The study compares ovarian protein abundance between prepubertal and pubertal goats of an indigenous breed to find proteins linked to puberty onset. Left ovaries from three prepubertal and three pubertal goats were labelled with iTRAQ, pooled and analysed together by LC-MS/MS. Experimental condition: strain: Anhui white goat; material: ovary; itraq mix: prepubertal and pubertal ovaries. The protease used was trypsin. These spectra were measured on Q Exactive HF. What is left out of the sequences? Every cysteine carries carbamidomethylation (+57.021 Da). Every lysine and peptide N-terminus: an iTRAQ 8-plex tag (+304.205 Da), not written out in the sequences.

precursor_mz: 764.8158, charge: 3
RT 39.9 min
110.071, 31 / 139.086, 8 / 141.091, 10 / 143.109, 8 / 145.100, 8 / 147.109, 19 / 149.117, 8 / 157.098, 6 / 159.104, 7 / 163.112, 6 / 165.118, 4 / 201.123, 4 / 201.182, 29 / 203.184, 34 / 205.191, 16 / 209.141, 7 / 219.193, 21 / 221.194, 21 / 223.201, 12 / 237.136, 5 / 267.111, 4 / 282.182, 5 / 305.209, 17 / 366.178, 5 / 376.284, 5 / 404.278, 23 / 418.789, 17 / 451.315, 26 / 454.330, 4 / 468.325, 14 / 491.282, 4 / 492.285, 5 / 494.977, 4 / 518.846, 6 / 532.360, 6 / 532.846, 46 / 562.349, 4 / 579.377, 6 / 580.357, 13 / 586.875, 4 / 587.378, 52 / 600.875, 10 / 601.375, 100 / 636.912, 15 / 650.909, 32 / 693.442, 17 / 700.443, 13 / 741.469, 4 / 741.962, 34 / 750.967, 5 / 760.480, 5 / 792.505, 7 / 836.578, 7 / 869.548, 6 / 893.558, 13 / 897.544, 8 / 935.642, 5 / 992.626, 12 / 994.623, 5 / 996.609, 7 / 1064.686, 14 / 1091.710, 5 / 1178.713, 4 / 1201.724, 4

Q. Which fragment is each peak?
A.
451.315	y1
580.357	y2
693.442	y3
792.505	y4
893.558	y5
992.626	y6
404.278	b1
836.578	b2
418.789	b2^2+
935.642	b3
468.325	b3^2+
1064.686	b4
532.846	b4^2+
601.375	b5^2+
650.909	b6^2+
700.443	b7^2+
750.967	b8^2+
562.349	y2-H2O
741.962	b8-H2O^2+
376.284	a1
201.123	VT internal
110.071	imm. H
305.209	intact tag

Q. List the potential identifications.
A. VKVEHVVTVLEK (99%)

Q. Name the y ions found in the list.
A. y1, y2, y3, y4, y5 and y6.

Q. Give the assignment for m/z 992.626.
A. What appears at m/z 992.626 is y6, namely the last 6 residues (VTVLEK), charge 1+.